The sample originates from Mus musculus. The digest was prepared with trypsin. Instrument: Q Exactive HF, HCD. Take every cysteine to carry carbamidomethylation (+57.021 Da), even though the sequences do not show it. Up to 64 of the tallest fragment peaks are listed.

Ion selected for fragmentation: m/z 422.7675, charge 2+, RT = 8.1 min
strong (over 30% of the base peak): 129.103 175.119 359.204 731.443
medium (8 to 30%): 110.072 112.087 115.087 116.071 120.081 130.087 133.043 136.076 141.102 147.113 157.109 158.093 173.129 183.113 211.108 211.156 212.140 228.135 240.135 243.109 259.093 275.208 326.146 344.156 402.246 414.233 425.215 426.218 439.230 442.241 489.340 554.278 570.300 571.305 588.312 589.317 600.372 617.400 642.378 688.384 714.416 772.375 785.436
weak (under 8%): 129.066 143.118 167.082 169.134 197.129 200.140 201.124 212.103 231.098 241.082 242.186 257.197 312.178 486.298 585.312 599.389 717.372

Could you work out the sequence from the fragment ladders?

At charge 2+, a precursor m/z of 422.7675 gives a neutral mass of 843.520 Da.

The y ions, taken from the C-terminus, build up from water plus a proton (19.018):
y1 147.113: +128.095 = K
y2 275.208: +128.095 = K
y4 489.340: +214.132 = a gap that could be L/I + T
y5 617.400: +128.060 = Q
y6 731.443: +114.043 = N
From the end of the y ladder to the whole peptide (MH+): 113.08 = L/I

These steps get as far as LNQ<gap 214.132>KK, leaving the gaps open. Leu and Ile weigh the same, so both are written L.

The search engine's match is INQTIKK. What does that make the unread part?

- TI: calculated 214.132, observed 214.132
Peptide mass: 843.518 Da (calculated).

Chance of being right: 0.99
Fragment annotation: 129.103 y1-H2O, 130.087 y1-NH3, 147.113 y1, 200.140 a2, 211.108 b2-NH3, 228.135 b2, 257.197 y2-H2O, 275.208 y2, 439.230 b4-H2O, 489.340 y4, 599.389 y5-H2O, 600.372 y5-NH3, 617.400 y5, 714.416 y6-NH3, 731.443 y6
Probably mixed in: RVADQVR [z=2] - 175.119 y1, 402.246 y3, 442.241 b4, 570.300 b5, 588.312 y5